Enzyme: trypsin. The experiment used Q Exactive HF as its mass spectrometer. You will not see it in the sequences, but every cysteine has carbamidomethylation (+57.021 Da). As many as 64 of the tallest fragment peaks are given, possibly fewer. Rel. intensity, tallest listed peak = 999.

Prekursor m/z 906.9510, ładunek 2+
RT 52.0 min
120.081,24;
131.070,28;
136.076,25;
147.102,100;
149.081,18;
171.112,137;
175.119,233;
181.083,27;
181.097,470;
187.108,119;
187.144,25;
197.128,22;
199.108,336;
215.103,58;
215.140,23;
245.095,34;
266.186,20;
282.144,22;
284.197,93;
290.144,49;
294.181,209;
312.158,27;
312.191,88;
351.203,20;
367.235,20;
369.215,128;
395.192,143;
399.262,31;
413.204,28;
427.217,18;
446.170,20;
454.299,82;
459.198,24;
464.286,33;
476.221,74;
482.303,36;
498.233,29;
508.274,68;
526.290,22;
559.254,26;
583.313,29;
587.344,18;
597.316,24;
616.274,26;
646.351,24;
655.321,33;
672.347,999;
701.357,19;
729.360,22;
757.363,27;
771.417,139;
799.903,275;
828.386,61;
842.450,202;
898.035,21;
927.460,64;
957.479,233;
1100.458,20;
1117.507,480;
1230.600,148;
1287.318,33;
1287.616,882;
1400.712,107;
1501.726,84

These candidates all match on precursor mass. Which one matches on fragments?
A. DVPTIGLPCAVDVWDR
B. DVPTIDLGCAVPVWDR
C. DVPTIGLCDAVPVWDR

Answer: C

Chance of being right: 0.99
Marked peaks:
mz,ion
171.112,internal IG
175.119,y1
181.097,internal PT-H2O
187.108,a2
187.144,internal TI-CO
197.128,internal VP
199.108,internal PT
215.103,b2
215.140,internal TI
284.197,internal IGL
290.144,y2
294.181,internal PTI-H2O
312.158,b3
312.191,internal PTI
367.235,internal AVPV
369.215,internal PTIG
395.192,b4-H2O
413.204,b4
446.170,internal GLCD
459.198,y3-NH3
476.221,y3
498.233,internal PVWD
508.274,b5-H2O
526.290,b5
559.254,y9^2
583.313,b6
655.321,y5-NH3
672.347,y5
771.417,y6
799.903,y14^2
842.450,y7
957.479,y8
1117.507,y9
1230.600,y10
1287.616,y11
1400.712,y12
1501.726,y13